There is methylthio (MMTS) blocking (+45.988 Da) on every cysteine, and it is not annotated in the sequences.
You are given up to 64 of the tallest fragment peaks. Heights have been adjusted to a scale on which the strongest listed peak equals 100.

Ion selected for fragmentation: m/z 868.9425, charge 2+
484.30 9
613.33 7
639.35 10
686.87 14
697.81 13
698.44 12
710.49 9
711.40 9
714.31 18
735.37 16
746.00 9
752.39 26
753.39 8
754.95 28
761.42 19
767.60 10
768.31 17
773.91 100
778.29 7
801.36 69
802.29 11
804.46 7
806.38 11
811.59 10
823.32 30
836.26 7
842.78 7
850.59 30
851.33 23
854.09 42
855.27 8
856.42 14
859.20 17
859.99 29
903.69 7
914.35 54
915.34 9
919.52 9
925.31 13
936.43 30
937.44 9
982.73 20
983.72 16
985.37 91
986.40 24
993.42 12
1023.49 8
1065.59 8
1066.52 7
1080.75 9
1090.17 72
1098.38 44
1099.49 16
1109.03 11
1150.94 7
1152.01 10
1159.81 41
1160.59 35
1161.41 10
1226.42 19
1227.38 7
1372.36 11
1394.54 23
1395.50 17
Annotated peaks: y5 at 613.33; y6 +T at 714.31; y7 +S at 801.36; y8 +L at 914.35; y9 +A at 985.37; y10 +L at 1098.38; y11 +Q at 1226.42; y13 +PA at 1394.54; y13 2+ at 697.81; y14 2+ +N at 754.95; b6 at 639.35; b7 +L at 752.39; b8 +A at 823.32; b9 +L at 936.43; b10 +S at 1023.49; b7-NH3 at 735.37; b8-NH3 at 806.38; y4 or y9-H2O 2+ at 484.30; prec-H2O 2+ at 859.99; b7 isotope at 753.39; y7 isotope at 802.29; y8 isotope at 915.34; b9 isotope at 937.44; y9 isotope at 986.40; y10 isotope at 1099.49; y11 isotope at 1227.38; y13 isotope at 1395.50
Candidate: IDNPAQLALSTEYSSK
Confidence: 0.99
Alternative assignments: none
PTMs: none; Calculated mass: 1735.8628 Da; Error: +4.4 ppm; Bond coverage: 9 of 15; Protein match: Cytochrome c oxidase assembly factor 7 (BEMITA_LOCUS4502, A0A9P0F284); Residues: 84-99; Neutral mass: 1735.870 Da

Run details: Sample from Bemisia tabaci. The proteins were cleaved with trypsin. Spectra from LTQ Orbitrap Velos. Fragment masses are of low resolution, good to about 0.5 m/z.